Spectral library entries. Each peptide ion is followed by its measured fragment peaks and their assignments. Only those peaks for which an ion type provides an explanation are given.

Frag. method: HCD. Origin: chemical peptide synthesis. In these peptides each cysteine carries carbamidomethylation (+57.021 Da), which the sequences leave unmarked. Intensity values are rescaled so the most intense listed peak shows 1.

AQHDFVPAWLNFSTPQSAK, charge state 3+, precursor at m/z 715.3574
	110.07 -> 0.09 H immonium
	120.08 -> 0.17 F immonium
	129.10 -> 0.06 y1-18
	141.10 -> 0.08 int(PA-28)
	147.11 -> 0.08 y1
	159.09 -> 1.00 W immonium
	169.10 -> 0.12 int(PA)
	218.15 -> 0.04 y2
	226.12 -> 0.19 int(PQ)
	228.13 -> 0.08 int(LN)
	234.12 -> 0.11 int(NF-28)
	253.09 -> 0.13 int(HD)
	262.12 -> 0.06 int(NF)
	295.14 -> 0.05 int(PQS-18)
	305.18 -> 0.24 y3
	313.15 -> 0.14 int(PQS)
	319.15 -> 0.05 b3-18
	337.16 -> 0.10 b3
	355.18 -> 0.16 int(PAW)
	384.19 -> 0.12 int(PQSA)
	398.19 -> 0.04 b7(2+)
	400.16 -> 0.10 int(HDF)
	416.22 -> 0.05 y4-17
	452.19 -> 0.22 b4
	499.23 -> 0.14 int(HDFV)
	512.28 -> 0.07 y5-18
	513.27 -> 0.07 y5-17
	530.29 -> 0.93 y5
	571.26 -> 0.11 a5
	599.26 -> 0.35 b5
	613.33 -> 0.04 y6-18
	631.34 -> 0.17 y6
	670.33 -> 0.14 a6
	680.31 -> 0.04 b6-18
	681.30 -> 0.04 b6-17
	698.33 -> 0.68 b6
	718.37 -> 0.32 y7
	865.44 -> 0.18 y8
	866.42 -> 0.33 b8
	962.46 -> 0.09 y9-17
	979.48 -> 0.23 y9
	1052.50 -> 0.10 b9
	1092.58 -> 0.04 y10
How sure: 99%

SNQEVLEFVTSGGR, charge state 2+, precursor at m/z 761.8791
	101.07 -> 0.11 Q immonium
	120.08 -> 0.22 F immonium
	175.12 -> 0.13 y1
	201.12 -> 0.06 int(VT)
	202.08 -> 0.15 b2
	215.14 -> 0.06 int(LE-28)
	243.13 -> 0.09 int(LE)
	258.11 -> 0.25 int(QE)
	289.16 -> 0.09 y3
	313.11 -> 0.14 b3-17
	330.14 -> 0.19 b3
	357.18 -> 0.15 int(QEV)
	376.19 -> 0.15 y4
	442.15 -> 0.15 b4-17
	459.18 -> 0.29 b4
	477.24 -> 0.35 y5
	540.24 -> 0.06 b5-18
	541.22 -> 0.09 b5-17
	558.25 -> 0.09 b5
	576.31 -> 0.27 y6
	652.34 -> 0.12 y12-18(2+)
	723.38 -> 0.56 y7
	852.42 -> 0.59 y8
	965.51 -> 1.00 y9
	1064.57 -> 0.50 y10
	1193.62 -> 0.33 y11
How sure: 99%

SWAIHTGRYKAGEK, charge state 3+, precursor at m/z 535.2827
	129.10 -> 0.02 y1-18
	147.11 -> 0.02 y1
	246.12 -> 0.23 a2
	274.12 -> 0.22 b2
	345.16 -> 0.08 b3
	444.25 -> 0.05 y12(3+)
	454.75 -> 0.01 y8(2+)
	505.28 -> 0.04 y9(2+)
	506.27 -> 0.07 y13(3+)
	529.28 -> 0.15 p-18(3+)
	564.80 -> 0.03 y10-18(2+)
	573.81 -> 0.19 y10(2+)
	621.34 -> 0.02 y11-18(2+)
	630.35 -> 0.21 y11(2+)
	656.86 -> 0.09 y12-18(2+)
	665.87 -> 1.00 y12(2+)
	729.37 -> 0.03 b13(2+)
	758.91 -> 0.02 y13(2+)
How sure: 99%

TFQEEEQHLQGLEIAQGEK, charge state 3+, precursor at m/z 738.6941
	101.07 -> 0.02 Q immonium
	110.07 -> 0.04 H immonium
	120.08 -> 0.15 F immonium
	129.10 -> 0.04 y1-18
	130.09 -> 0.02 y1-17
	147.11 -> 0.05 y1
	221.13 -> 1.00 a2
	230.11 -> 0.02 int(QE-28)
	240.10 -> 0.02 int(QE-18)
	249.12 -> 0.17 b2
	258.11 -> 0.05 int(QE)
	333.18 -> 0.13 y3
	369.14 -> 0.02 int(QEE-18)
	377.18 -> 0.04 b3
	387.15 -> 0.02 int(QEE)
	443.23 -> 0.02 y4-18
	461.24 -> 0.08 y4
	532.27 -> 0.16 y5
	645.36 -> 0.11 y6
	661.86 -> 0.09 y12(2+)
	716.88 -> 0.03 y13-18(2+)
	717.38 -> 0.05 y13-17(2+)
	725.89 -> 0.03 y13(2+)
	756.39 -> 0.02 y7-18
	774.40 -> 0.11 y7
	781.90 -> 0.03 y14-17(2+)
	790.41 -> 0.04 y14(2+)
	845.92 -> 0.03 y15-18(2+)
	854.93 -> 0.10 y15(2+)
	887.49 -> 0.03 y8
	910.45 -> 0.07 y16-18(2+)
	919.45 -> 0.17 y16(2+)
	944.51 -> 0.20 y9
	974.48 -> 0.09 y17-18(2+)
	974.97 -> 0.27 y17-17(2+)
	983.48 -> 0.10 y17(2+)
	1055.54 -> 0.07 y10-17
	1072.57 -> 0.11 y10
	1185.65 -> 0.08 y11
	1322.72 -> 0.04 y12
How sure: 99%